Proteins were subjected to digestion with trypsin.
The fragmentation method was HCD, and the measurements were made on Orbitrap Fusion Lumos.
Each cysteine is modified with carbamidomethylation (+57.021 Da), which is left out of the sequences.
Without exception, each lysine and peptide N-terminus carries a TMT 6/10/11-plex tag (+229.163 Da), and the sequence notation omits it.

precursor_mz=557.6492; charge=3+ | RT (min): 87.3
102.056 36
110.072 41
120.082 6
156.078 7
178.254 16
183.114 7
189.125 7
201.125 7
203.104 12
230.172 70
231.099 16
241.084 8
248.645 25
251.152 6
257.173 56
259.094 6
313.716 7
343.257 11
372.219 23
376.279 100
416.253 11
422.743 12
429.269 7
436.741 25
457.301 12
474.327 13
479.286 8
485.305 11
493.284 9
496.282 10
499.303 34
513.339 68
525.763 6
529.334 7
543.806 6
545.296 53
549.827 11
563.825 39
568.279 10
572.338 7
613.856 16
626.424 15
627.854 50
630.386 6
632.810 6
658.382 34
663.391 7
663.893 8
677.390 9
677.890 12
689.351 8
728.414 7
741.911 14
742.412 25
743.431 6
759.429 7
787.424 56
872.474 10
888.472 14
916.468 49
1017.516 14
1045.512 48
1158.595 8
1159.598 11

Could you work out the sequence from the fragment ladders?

The neutral mass is 1669.926 Da for the 3+ precursor at m/z 557.6492.

y ladder as read from the C-terminus, with water plus a proton (19.018) as the base:
y1 376.279: +357.261 = K(+229.16)
y2 513.339: +137.060 = H
y3 626.424: +113.085 = L/I
What remains between the final y ion and the whole peptide (MH+)? 1044.51 = an unread stretch

The b-ion series, read from the N-terminus, with a start of 1.007 (one proton):
b1 416.253: +415.246 = W with the terminal +229.16
b2 545.296: +129.043 = E
b3 658.382: +113.086 = L/I
b4 787.424: +129.042 = E
b5 916.468: +129.044 = E
b6 1045.512: +129.044 = E
b7 1158.595: +113.083 = L/I
End of the b ladder to MH+ - H2O: 494.33 = a gap (could be H + K(+229.16), in either order)

The peptide matched here is WEIEEELHK; its mass is calculated as 1669.908 Da. Telling L from I takes more than these masses.

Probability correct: 99%
Marked peaks: 102.06 (immonium E); 110.07 (immonium H); 230.17 (intact tag); 231.10 (internal EE-CO); 241.08 (internal EE-H2O); 251.15 (internal LH); 257.17 (y2++); 259.09 (internal EE); 313.72 (y3++); 376.28 (y1); 416.25 (b1); 513.34 (y2); 545.30 (b2); 563.83 (y7++); 626.42 (y3); 630.39 (a3); 658.38 (b3); 759.43 (a4); 787.42 (b4); 888.47 (a5); 916.47 (b5); 1017.52 (a6); 1045.51 (b6); 1158.60 (b7); 1159.60 (b7 M+1)